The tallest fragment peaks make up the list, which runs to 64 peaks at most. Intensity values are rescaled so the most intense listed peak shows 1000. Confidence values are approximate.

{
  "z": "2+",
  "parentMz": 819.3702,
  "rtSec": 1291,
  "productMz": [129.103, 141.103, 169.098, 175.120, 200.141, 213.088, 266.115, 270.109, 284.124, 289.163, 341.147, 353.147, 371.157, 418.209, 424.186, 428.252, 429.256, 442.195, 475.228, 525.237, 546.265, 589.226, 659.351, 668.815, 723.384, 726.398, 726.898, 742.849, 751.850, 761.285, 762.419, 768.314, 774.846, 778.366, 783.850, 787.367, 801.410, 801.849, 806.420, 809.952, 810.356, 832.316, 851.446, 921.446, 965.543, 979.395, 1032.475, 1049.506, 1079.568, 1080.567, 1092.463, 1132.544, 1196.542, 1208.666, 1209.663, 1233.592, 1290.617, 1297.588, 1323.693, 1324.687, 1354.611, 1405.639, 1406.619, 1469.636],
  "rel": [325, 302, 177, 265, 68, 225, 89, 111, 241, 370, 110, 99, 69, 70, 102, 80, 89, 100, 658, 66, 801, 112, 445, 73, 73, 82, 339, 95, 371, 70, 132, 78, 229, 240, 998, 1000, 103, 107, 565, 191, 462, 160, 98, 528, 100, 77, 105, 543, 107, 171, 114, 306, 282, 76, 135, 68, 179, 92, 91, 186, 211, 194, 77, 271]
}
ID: APDGTM(+15.99)QDFLAGENR [99%]
Modifications: oxidation on M6
Chemical formula: C67H104N20O26S
Theoretical neutral mass: 1636.7151 Da
Precursor error: +6.5 ppm
Explained intensity: 77%
Backbone bonds with an ion: 14 of 14
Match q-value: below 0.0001
Source protein: Pyruvate:ferredoxin oxidoreductase (poR, Q726T1)
Residues: 1120-1134
Species: Nitratidesulfovibrio vulgaris
Neutral mass: 1636.726 Da
Fragment matches:
- 175.120: y1 +R
- 289.163: y2 +N
- 418.209: y3 +E
- 475.228: y4 +G
- 546.265: y5 +A
- 659.351: y6 +L
- 806.420: y7 +F
- 921.446: y8 +D
- 1049.506: y9 +Q
- 1196.542: y10 +M(+15.99)
- 1297.588: y11 +T
- 1354.611: y12 +G
- 1469.636: y13 +D
- 783.850: y14++ +P
- 169.098: b2 +AP
- 284.124: b3 +D
- 341.147: b4 +G
- 442.195: b5 +T
- 589.226: b6 +M(+15.99)
- 832.316: b8 +QD
- 979.395: b9 +F
- 1092.463: b10 +L
- 1032.475: y9-NH3
- 1132.544: y10-CH4SO
- 1233.592: y11-CH4SO
- 1290.617: y12-CH4SO
- 1405.639: y13-CH4SO
- 751.850: y14-CH4SO++
- 774.846: y14-H2O++
- 266.115: b3-H2O
- 424.186: b5-H2O
- 768.314: b8-CH4SO
- 141.103: a2
- 787.367: precursor-CH4SO++
- 810.356: precursor-H2O++
- 213.088: internal PD
- 270.109: internal PDG
- 371.157: internal PDGT

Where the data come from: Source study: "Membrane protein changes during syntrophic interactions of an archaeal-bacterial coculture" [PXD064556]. Organisms in this study: Nitratidesulfovibrio vulgaris str. Hildenborough and Methanococcus maripaludis S2. Proteins were subjected to digestion with trypsin. Data were collected with HCD fragmentation on Orbitrap Exploris 480.